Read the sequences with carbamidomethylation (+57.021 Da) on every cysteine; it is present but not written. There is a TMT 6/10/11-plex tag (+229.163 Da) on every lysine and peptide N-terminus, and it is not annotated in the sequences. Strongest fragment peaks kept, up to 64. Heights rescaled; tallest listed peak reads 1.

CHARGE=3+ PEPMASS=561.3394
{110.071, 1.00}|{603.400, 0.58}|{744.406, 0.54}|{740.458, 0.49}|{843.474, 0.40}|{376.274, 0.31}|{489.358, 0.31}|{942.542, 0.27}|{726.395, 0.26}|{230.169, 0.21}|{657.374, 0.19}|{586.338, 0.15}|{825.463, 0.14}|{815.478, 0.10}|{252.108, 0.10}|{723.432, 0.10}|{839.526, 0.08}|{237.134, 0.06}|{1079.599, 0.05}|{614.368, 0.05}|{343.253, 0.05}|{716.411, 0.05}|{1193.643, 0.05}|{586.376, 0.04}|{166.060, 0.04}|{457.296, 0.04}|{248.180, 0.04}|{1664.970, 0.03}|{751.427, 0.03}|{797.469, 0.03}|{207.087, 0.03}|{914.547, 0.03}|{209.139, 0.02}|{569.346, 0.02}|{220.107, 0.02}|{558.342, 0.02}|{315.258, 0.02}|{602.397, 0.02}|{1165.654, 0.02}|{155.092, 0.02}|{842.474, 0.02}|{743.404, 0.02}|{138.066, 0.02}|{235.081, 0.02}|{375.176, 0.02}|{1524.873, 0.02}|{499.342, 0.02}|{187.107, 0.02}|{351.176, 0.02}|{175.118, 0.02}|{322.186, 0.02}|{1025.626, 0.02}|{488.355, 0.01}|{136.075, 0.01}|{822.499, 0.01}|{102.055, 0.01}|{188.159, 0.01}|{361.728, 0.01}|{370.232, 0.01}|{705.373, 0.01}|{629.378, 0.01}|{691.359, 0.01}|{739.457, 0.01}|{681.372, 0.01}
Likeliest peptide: LNEASVVHNLK
How sure: 99%
Competing matches: none found
PTMs: only the fixed ones
Chemical formula: C69[13C]8H130N18[15N]2O21
Calculated monoisotopic mass: 1680.9928 Da
Mass error: +2.1 ppm
Intensity explained: 90%
Cleavages seen: 10 of 10
Neutral mass: 1680.996 Da
Peptide ends: one end was not made by the enzyme
Fragment assignments: y1 (376.274) | y2 (489.358) | y3 (603.400) | y4 (740.458) | y5 (839.526) | y7 (1025.626) | b1 (343.253) | b2 (457.296) | b3 (586.338) | b4 (657.374) | b5 (744.406) | b6 (843.474) | b7 (942.542) | b8 (1079.599) | b9 (1193.643) | y3-NH3 (586.376) | y4-NH3 (723.432) | y5-NH3 (822.499) | b5-H2O (726.395) | b6-H2O (825.463) | a1 (315.258) | a3 (558.342) | a4 (629.378) | a5 (716.411) | a6 (815.478) | a7 (914.547) | a9 (1165.654) | int. SV (187.107) | int. VH-CO (209.139) | int. VH (237.134) | int. HN (252.108) | int. VHN (351.176) | imm. E (102.055) | imm. H (110.071) | cleaved tag (230.169)

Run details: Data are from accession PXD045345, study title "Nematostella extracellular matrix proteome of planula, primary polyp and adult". Species of origin: Nematostella vectensis. Sample details: material: decellularized mesoglea (extracellular matrix). The proteins had been digested by trypsin. Measurements were performed with Q Exactive as the instrument.